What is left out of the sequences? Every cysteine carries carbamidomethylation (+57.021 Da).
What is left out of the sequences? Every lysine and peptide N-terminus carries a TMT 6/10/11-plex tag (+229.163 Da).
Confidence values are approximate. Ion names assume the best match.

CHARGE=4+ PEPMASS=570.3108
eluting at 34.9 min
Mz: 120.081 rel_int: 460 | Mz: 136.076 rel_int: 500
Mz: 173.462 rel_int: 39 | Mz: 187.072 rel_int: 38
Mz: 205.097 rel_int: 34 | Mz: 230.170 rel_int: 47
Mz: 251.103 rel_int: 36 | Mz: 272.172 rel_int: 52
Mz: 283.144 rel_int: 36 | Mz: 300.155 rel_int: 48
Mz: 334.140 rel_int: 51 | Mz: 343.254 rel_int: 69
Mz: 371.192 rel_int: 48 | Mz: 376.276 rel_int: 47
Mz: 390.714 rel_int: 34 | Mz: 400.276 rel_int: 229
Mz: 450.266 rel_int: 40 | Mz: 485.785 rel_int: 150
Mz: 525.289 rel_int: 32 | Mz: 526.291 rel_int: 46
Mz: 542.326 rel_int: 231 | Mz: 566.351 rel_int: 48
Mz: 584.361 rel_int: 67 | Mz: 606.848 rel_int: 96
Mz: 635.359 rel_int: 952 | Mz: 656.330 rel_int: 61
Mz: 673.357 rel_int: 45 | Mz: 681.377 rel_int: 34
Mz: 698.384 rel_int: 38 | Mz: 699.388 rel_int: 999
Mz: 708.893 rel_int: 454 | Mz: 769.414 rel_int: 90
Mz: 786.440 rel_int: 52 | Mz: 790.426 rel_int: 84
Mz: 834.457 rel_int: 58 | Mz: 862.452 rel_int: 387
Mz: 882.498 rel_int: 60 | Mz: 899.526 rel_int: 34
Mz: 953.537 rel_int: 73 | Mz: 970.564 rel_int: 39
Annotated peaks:
| m/z | ion |
|---|---|
| 120.081 | imm. F |
| 136.076 | imm. Y |
| 187.072 | int GE |
| 205.097 | int FG |
| 230.170 | tag ion |
| 272.172 | y2 |
| 300.155 | int GEI |
| 334.140 | int FGE |
| 343.254 | b1 |
| 371.192 | int GEIA |
| 400.276 | b2 |
| 450.266 | y7^2 |
| 485.785 | y8^2 |
| 525.289 | y4-NH3 |
| 566.351 | b4-H2O |
| 584.361 | b4 |
| 606.848 | y10^2 |
| 635.359 | y11^2 |
| 656.330 | y5-NH3 |
| 673.357 | y5 |
| 681.377 | b5-H2O |
| 699.388 | b5 |
| 708.893 | y12^2 |
| 769.414 | y6-NH3 |
| 786.440 | y6 |
| 790.426 | y13^2 |
| 834.457 | a6 |
| 862.452 | b6 |
| 882.498 | y7-NH3 |
| 899.526 | y7 |
| 953.537 | y8-NH3 |
| 970.564 | y8 |
Candidates:
#1 LGPSDYFGEIALLMNRPR [0.99]
Chemical formula: C100[13C]4H165N26[15N]O28S; Theoretical neutral mass: 2277.2143 Da; Cleavages seen: 12 of 17; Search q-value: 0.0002; Source protein: cAMP-dependent protein kinase type I-alpha regulatory subunit (PRKAR1A, P10644); Position in protein: 318-335; Organism: Homo sapiens; Precursor neutral mass: 2277.214 Da; Order taken from the database: P3-S4, E9-I10, M14-R16, P17-R18

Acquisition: Derived from Homo sapiens. Conditions of this sample: material: sperm from semen; clinical group: normal. Proteins were proteolysed with trypsin. Spectra were acquired by HCD fragmentation; the instrument was Orbitrap Fusion.